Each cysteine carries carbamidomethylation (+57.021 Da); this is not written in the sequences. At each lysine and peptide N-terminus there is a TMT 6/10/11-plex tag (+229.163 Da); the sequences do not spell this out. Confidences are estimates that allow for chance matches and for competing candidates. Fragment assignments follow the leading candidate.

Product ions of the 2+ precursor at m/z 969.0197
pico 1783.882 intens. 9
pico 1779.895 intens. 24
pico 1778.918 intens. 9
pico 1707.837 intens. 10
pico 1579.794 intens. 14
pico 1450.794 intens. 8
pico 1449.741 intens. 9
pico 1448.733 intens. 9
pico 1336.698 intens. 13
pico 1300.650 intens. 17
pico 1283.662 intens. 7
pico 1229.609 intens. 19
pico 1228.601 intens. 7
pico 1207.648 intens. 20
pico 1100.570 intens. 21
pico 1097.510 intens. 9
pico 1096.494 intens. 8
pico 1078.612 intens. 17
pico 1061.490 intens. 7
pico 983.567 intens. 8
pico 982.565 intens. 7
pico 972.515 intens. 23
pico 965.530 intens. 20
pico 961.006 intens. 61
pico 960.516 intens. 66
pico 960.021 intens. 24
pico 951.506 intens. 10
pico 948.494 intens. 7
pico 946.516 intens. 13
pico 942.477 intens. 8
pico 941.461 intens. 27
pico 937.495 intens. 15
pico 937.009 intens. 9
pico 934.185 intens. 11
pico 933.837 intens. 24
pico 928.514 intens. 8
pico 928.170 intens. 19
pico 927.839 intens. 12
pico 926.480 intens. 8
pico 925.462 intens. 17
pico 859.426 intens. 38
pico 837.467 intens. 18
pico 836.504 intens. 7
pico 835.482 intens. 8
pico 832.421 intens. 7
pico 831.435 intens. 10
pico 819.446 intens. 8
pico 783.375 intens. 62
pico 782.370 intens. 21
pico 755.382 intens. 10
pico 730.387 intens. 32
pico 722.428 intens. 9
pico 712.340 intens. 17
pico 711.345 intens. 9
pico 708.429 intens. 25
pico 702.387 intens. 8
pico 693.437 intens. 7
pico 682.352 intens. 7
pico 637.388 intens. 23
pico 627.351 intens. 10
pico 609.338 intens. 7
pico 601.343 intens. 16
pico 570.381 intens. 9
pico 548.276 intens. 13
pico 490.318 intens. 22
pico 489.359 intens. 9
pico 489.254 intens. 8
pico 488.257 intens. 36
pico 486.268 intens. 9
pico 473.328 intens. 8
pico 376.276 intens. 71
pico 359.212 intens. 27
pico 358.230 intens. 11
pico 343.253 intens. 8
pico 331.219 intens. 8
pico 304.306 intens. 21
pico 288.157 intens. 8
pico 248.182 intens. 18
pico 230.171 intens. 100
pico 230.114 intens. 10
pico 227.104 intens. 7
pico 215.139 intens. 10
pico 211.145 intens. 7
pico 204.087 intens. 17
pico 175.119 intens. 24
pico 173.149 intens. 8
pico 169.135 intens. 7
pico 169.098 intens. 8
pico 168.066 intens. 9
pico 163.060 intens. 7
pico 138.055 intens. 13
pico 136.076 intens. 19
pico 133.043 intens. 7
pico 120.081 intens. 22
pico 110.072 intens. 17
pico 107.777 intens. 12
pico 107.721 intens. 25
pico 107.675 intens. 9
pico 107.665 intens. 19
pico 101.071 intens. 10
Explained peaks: 376.28 is y1 +K; 490.32 is y2 +N; 637.39 is y3 +F; 708.43 is y4 +A; 837.47 is y5 +E; 965.53 is y6 +Q; 1078.61 is y7 +L; 1207.65 is y8 +E; 1336.70 is y9 +E; 359.21 is b1 +E; 488.26 is b2 +E; 601.34 is b3 +L; 730.39 is b4 +E; 859.43 is b5 +E; 972.52 is b6 +L; 1100.57 is b7 +Q; 1229.61 is b8 +E; 1300.65 is b9 +A; 819.45 is y5-18; 948.49 is y6-17; 331.22 is a1; 702.39 is a4; 831.44 is a5; 960.02 is precursor-18^2+; 960.52 is precursor-17^2+; 101.07 is imm. Q; 120.08 is imm. F; 230.17 is whole tag
Candidate: EELEELQEAFNK
Certainty: high, 99%
Lower-ranked matches: nothing close
Chemical formula: C80[13C]8H139N17[15N]2O29; Calculated monoisotopic mass: 1936.0195 Da; Precursor mass error: +2.7 ppm; Cleavages seen: 11 of 11; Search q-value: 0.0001; From protein: Plastin 1 (Pls1, A0A0G2QC04); Protein positions: 11-22; Measured neutral mass: 1936.025 Da

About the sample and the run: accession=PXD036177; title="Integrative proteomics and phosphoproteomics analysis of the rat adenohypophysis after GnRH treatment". Source species: Rattus norvegicus. Conditions of this sample: material: adenohypophysis; multiplexed conditions: negative control and GnRH (gonadorelin) treated. Digestion protease: trypsin. Fragmentation by HCD; spectra measured on Q Exactive HF.